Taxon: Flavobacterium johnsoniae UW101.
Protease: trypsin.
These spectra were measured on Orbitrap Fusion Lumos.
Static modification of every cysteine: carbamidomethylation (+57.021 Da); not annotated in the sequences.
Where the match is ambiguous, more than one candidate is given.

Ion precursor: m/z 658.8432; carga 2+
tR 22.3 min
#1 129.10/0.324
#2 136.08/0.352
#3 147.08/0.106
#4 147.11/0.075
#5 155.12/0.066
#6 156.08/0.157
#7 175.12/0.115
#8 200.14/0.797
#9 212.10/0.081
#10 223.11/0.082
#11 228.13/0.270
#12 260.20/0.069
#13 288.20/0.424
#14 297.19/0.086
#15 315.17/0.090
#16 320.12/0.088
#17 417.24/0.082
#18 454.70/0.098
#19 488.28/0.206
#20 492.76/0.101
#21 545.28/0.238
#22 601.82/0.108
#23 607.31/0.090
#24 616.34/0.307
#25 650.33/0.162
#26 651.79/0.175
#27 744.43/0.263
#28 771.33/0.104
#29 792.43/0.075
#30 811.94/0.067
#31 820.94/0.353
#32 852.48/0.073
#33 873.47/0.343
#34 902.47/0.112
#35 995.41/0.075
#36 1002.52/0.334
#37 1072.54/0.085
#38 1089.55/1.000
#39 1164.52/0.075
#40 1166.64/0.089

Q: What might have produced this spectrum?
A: NLSEEKQAEIR (near certain, 99%)

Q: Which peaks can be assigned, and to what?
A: 175.12: y1; 288.20: y2; 417.24: y3; 488.28: y4; 616.34: y5; 744.43: y6; 873.47: y7; 1002.52: y8; 1089.55: y9; 545.28: y9++; 601.82: y10++; 228.13: b2; 315.17: b3; 492.76: y8-H2O++; 200.14: a2; 650.33: precursor-NH3++